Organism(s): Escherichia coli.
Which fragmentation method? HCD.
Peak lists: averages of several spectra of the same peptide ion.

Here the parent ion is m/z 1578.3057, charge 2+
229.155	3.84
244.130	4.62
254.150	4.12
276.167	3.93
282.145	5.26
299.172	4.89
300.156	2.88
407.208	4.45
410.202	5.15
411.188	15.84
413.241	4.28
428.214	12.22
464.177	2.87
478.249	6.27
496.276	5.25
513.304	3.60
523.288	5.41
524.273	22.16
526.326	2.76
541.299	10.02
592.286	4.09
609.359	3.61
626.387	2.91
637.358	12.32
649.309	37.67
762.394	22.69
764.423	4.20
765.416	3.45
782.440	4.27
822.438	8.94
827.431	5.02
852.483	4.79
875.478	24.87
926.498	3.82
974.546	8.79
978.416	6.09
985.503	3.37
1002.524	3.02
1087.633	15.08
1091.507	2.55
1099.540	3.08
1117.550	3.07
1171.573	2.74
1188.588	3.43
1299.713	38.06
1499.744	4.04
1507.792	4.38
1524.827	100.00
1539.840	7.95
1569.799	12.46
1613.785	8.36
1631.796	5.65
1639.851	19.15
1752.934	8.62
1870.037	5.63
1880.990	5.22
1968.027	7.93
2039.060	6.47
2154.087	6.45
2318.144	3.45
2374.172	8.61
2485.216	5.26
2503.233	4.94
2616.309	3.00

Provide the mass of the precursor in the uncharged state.
Using (m/z − 1.00728) × 2, the mass is 3154.597 Da.

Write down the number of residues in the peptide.
A total of 29 residues.

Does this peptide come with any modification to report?
No reportable modification.

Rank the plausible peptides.
QGIELIQGYDASQLDPQPDLVIIGNAMTR
P(correct): 99%
Could also be: none in contention

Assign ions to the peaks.
276.167	y2
282.145	b3-NH3
299.172	b3
300.156	int. GIE
407.208	y3
410.202	b4-H2O
411.188	b4-NH3
413.241	int. GIEL
428.214	b4
464.177	int. QGYD
478.249	y4
513.304	a5
523.288	b5-H2O
524.273	b5-NH3
541.299	b5
592.286	y5
637.358	b6-NH3
649.309	y6
762.394	y7
765.416	b7-NH3
782.440	b7
822.438	b8-NH3
875.478	y8
974.546	y9
985.503	b9-NH3
1002.524	b9
1087.633	y10
1099.540	b10-H2O
1117.550	b10
1171.573	b11-NH3
1188.588	b11
1299.713	y12
1499.744	b14-NH3
1507.792	y14-NH3
1524.827	y14
1569.799	precursor-NH3++
1613.785	b15-H2O
1631.796	b15
1639.851	y15
1752.934	y16
1880.990	y17
1968.027	y18
2039.060	y19
2154.087	y20
2374.172	y22
2485.216	y23-NH3

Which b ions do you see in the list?
b3, b4, b5, b7, b9, b10, b11 and b15.

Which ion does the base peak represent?
Assignment for m/z 1524.827: y14, i.e. the last 14 residues (PQPDLVIIGNAMTR), charge 1+.

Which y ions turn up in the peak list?
y2, y3, y4, y5, y6, y7, y8, y9, y10, y12, y14, y15, y16, y17, y18, y19, y20 and y22.